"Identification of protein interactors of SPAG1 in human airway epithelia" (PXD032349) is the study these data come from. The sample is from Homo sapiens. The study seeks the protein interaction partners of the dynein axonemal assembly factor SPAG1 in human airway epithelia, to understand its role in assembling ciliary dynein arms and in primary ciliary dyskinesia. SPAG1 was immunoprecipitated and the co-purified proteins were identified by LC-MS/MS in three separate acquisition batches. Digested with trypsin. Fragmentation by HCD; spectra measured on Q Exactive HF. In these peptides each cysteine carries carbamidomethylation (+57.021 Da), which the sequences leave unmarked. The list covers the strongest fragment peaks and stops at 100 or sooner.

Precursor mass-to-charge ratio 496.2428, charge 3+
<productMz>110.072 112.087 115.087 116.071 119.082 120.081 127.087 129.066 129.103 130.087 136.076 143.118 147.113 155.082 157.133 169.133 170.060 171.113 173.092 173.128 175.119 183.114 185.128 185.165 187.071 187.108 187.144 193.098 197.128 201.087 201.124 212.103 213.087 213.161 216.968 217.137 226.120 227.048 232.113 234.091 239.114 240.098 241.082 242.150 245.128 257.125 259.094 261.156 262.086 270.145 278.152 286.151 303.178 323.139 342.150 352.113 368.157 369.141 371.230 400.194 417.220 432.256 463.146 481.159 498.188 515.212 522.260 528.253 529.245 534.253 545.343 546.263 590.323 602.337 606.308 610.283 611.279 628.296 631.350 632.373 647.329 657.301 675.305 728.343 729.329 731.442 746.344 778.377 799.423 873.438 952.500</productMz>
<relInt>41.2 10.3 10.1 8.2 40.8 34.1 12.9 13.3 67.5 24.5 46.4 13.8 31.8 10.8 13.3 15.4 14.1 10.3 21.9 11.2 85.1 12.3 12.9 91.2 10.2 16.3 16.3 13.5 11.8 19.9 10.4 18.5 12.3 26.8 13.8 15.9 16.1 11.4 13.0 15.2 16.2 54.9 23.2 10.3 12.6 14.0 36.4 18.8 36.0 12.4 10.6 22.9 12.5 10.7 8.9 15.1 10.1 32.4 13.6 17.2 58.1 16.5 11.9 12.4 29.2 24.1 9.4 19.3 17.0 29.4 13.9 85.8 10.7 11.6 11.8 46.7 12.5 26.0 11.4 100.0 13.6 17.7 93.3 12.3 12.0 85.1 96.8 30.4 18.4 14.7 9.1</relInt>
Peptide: QQEELLAEENQR
Posterior probability: 99%
Molecular formula: C60H99N19O25
Share of listed intensity explained: 34%
Backbone bonds with an ion: 9 of 11
Residues whose order the peaks leave open: none
Ions assigned:
175.119,y1
303.178,y2
417.220,y3
546.263,y4
675.305,y5
746.344,y6
257.125,b2
515.212,b4
628.296,b5
286.151,y2-17
400.194,y3-17
528.253,y4-18
657.301,y5-18
239.114,b2-18
240.098,b2-17
368.157,b3-18
369.141,b3-17
498.188,b4-17
610.283,b5-18
112.087,Imm-R-17